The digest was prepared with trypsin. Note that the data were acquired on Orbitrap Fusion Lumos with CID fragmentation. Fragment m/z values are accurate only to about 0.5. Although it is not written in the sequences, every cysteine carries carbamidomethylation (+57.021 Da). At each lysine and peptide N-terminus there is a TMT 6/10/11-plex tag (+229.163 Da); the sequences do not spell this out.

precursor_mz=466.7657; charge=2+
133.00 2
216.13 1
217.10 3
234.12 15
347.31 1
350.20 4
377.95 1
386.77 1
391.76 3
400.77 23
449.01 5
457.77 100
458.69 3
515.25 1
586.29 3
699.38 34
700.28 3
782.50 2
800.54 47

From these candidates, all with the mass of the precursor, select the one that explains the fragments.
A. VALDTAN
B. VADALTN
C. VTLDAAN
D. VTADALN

Result: B, VADALTN. Tally of matched b and y ions: 3 for A, 8 for B, 2 for C and 2 for D.

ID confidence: 0.99
Peak assignments: 133.00 y1+ +N; 234.12 y2+ +T; 699.38 b5+; 800.54 b6+ +T; 216.13 y2-H2O+; 217.10 y2-NH3+; 782.50 b6-H2O+; 457.77 p-H2O++; 700.28 b5+ isotope